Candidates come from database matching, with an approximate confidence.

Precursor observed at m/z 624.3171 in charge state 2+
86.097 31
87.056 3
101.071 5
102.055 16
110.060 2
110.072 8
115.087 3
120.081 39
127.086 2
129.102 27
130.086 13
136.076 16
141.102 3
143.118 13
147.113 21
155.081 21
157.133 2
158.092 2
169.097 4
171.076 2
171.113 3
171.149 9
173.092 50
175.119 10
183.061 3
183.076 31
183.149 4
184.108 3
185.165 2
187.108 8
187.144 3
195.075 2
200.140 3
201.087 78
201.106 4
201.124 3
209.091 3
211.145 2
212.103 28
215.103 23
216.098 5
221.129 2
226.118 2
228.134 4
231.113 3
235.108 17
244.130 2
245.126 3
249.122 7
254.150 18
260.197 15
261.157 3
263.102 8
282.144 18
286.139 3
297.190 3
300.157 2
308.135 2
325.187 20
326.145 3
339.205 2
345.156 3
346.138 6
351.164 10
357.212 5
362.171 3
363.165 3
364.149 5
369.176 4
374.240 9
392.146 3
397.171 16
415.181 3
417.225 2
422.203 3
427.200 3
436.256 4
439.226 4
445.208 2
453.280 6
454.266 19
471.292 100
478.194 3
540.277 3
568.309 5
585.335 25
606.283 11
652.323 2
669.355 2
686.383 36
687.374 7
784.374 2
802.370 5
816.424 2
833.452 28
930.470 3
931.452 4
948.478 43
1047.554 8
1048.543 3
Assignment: EAVDFTNPNLK, probability 99%
Modified residues: none; Elemental formula: C55H86N14O19; Calculated monoisotopic mass: 1246.6194 Da; Precursor mass error: +0.2 ppm; Explained intensity: 79%; Cleavages seen: 9 of 10; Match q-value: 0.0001; Measured neutral mass: 1246.620 Da
Peak assignments: 86.097 L/I immonium | 87.056 N immonium | 102.055 a1+ | 120.081 F immonium | 129.102 y1-H2O+ | 130.086 y1-NH3+ | 143.118 AV-CO internal | 147.113 y1+ | 171.113 AV internal | 173.092 a2+ | 183.076 b2-H2O+ | 184.108 NP-CO internal | 187.108 VD-CO internal | 200.140 NL-CO internal | 201.087 b2+ | 212.103 NP internal | 215.103 VD internal | 216.098 TN internal | 221.129 FT-CO internal | 228.134 NL internal | 231.113 FT-H2O internal | 235.108 DF-CO internal | 249.122 FT internal | 260.197 y2+ | 263.102 DF internal | 282.144 b3-H2O+ | 286.139 AVD internal | 300.157 b3+ | 325.187 PNL internal | 326.145 NPN internal | 345.156 FTN-H2O internal | 346.138 DFT-H2O internal | 357.212 y3-NH3+ | 362.171 VDF internal | 363.165 FTN internal | 364.149 DFT internal | 374.240 y3+ | 397.171 b4-H2O+ | 415.181 b4+ | 453.280 y4-H2O+ | 454.266 y4-NH3+ | 471.292 y4+ | 478.194 DFTN internal | 568.309 y5-NH3+ | 585.335 y5+ | 669.355 y6-NH3+ | 686.383 y6+ | 816.424 y7-NH3+ | 833.452 y7+ | 930.470 y8-H2O+ | 931.452 y8-NH3+ | 948.478 y8+ | 1047.554 y9+

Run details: Peptides were produced with trypsin as the protease. For these measurements the instrument was Q Exactive and fragmentation was done by HCD.